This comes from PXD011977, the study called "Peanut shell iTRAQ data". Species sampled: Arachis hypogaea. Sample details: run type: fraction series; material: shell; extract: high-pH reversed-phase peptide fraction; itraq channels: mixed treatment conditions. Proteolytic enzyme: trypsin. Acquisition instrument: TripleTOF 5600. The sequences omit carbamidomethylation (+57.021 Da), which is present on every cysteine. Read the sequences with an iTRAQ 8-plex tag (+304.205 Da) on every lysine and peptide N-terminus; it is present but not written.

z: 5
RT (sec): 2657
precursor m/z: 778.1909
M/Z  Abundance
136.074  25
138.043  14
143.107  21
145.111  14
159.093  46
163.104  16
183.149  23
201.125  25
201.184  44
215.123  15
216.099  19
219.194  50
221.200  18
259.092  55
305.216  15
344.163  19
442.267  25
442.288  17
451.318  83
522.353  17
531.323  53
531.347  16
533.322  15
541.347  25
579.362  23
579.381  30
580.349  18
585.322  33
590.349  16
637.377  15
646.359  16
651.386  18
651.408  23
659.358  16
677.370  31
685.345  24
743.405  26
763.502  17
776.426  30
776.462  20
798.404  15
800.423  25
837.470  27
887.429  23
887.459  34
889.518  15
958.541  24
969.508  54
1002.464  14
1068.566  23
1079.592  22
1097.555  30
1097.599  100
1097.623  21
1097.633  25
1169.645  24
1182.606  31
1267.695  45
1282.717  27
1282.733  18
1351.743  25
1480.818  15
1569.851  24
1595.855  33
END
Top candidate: HAGDLGNVNVGDDGTVSFSISDSQIPLSGPN(+0.98)SIVGR [90%]
Elemental formula: C158[13C]7H264N47[15N]O60; Mass error: -2.7 ppm; Share of listed intensity explained: 25%; Backbone bonds with an ion: 11 of 35; Observed mass: 3885.918 Da
Peak identities:
442.267  b1+
531.323  y5+
646.359  y6+
685.345  b4+
743.405  y7+
800.423  y8+
887.459  y9+
969.508  b7+
1068.566  b8+
1079.592  y11-H2O+
1097.599  y11+
1182.606  b9+